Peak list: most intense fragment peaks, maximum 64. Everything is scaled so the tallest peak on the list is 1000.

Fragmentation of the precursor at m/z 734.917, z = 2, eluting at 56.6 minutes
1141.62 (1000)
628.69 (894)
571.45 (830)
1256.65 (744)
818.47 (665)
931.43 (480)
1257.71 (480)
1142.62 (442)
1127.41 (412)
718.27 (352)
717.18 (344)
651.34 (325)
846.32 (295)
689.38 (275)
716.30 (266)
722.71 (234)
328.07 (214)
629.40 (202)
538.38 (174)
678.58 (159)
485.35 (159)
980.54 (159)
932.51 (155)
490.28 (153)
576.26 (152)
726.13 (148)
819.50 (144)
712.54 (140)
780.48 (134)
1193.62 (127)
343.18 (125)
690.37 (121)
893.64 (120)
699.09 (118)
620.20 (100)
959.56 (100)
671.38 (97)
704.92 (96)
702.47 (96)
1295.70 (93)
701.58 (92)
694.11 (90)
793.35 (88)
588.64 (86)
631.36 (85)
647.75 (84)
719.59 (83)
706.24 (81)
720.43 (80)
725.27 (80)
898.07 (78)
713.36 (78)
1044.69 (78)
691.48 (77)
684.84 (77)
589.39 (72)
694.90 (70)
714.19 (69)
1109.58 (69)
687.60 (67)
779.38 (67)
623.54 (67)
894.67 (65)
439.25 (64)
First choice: IVDPIIEINSEVK (99%)
Molecular formula: C66H113N15O22
Calculated mass: 1467.8185 Da
Share of listed intensity explained: 60%
Bond coverage: 8 of 12
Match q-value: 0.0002
Neutral mass: 1467.819 Da
Residues whose order the peaks leave open: N9-K13
Peaks accounted for:
y10	1141.62
y11++	628.69
y10++	571.45
y11	1256.65
y7	818.47
y8	931.43
y11 isotope	1257.71
y10 isotope	1142.62
b6	651.34
y6	689.38
b3	328.07
b5	538.38
y12++	678.58
y8 isotope	932.51
y5	576.26
precursor-H2O++	726.13
y7 isotope	819.50
b7	780.48
y6 isotope	690.37
b8	893.64
y6-H2O	671.38
y9	1044.69
b8 isotope	894.67

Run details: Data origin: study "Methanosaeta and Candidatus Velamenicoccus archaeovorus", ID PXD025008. Metaproteomics of a methanogenic limonene-degrading enrichment culture containing Methanosaeta and the Omnitrophica (OP3) epibiont Candidatus Velamenicoccus archaeovorus, to study its predatory metabolism. Two replicate cultures were split by differential centrifugation into three cell fractions (10kS cells, 100S aggregates, 100S cells), each separated by SDS-PAGE into 10 gel slices. Enzyme: trypsin. Instrument: LTQ Orbitrap Velos, CID. The fragment scans are low resolution (about ±0.5 m/z).